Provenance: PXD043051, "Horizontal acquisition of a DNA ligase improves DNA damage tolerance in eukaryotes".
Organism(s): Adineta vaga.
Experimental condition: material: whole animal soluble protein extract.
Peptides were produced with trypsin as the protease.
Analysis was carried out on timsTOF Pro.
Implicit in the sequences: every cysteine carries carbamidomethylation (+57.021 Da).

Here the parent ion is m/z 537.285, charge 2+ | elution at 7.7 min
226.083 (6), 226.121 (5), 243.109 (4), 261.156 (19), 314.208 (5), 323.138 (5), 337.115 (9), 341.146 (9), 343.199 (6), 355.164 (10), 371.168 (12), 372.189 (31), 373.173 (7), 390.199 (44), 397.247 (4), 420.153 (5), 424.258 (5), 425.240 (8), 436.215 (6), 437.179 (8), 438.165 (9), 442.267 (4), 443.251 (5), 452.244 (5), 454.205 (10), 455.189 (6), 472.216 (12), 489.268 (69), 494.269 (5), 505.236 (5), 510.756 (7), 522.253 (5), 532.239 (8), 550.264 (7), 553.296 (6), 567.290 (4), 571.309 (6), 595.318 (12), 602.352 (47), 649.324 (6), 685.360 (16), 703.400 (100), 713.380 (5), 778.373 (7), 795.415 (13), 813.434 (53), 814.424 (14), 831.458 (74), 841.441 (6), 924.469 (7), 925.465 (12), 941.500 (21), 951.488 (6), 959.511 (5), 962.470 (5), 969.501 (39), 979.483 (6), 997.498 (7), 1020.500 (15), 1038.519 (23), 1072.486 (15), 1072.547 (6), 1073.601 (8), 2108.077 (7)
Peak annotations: y2 +NK 261.16 | y3 +E 390.20 | y4 +V 489.27 | y5 +L 602.35 | y6 +T 703.40 | y7 +Q 831.46 | y8 +Q 959.51 | b2 +NQ 243.11 | b3 +Q 371.17 | b4 +T 472.22 | y3-18 372.19 | y3-17 373.17 | y6-18(2+) 343.20 | y7-17 814.42 | y8-18 941.50 | b2-17 226.08 | b4-18 454.21 | b4-17 455.19 | b5-18 567.29 | int. TLV 314.21 | int. QTLV 442.27 | int. TLVE 443.25
Potential peptides:
  NQQTLVENK (99%)
Formula: C44H76N14O17
Theoretical neutral mass: 1072.5513 Da
Matched intensity: 55%
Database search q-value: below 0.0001
Precursor neutral mass: 1072.555 Da
Order not fixed by the main ion series: N8-K9